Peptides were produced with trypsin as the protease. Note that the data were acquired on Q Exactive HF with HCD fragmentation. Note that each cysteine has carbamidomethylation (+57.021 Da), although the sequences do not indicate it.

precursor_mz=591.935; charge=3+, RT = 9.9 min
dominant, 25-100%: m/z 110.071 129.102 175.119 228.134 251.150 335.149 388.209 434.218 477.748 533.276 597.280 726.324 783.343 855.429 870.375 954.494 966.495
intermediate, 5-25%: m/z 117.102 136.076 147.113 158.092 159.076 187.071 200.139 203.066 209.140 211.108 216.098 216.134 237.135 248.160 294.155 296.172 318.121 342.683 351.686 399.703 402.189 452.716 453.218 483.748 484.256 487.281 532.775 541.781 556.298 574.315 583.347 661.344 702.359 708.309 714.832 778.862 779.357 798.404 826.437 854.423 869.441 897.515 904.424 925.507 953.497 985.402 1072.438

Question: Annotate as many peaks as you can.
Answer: [(175.119, "y1+"), (335.149, "y2+"), (434.218, "y3+"), (597.280, "y4+"), (726.324, "y5+"), (783.343, "y6+"), (870.375, "y7+"), (985.402, "y8+"), (1072.438, "y9+"), (251.150, "b2+"), (388.209, "b3+"), (487.281, "b4+"), (574.315, "b5+"), (702.359, "b6+"), (351.686, "b6++"), (904.424, "b8+"), (452.716, "b8++"), (158.092, "y1-NH3+"), (318.121, "y2-NH3+"), (708.309, "y5-H2O+"), (556.298, "b5-H2O+"), (342.683, "b6-H2O++"), (159.076, "int(GE-CO)"), (187.071, "int(GE)"), (203.066, "int(SD)"), (209.140, "int(HV-CO)"), (216.098, "int(SQ)"), (237.135, "int(HV)"), (110.071, "Imm-H"), (136.076, "Imm-Y"), (453.218, "b8++ isotope")]

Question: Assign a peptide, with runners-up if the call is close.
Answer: LHHVSQSDSGEYVCR - 0.99

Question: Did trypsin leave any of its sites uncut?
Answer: No, none.

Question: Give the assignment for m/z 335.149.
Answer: m/z 335.149 represents y2+, namely the last 2 residues (CR), charge 1+.

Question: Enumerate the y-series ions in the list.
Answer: y1, y2, y3, y4, y5, y6, y7, y8 and y9.

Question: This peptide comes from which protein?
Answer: Basement membrane-specific heparan sulfate proteoglycan core protein (HSPG2, A0AAA9TDR0), residues 2989 to 3003.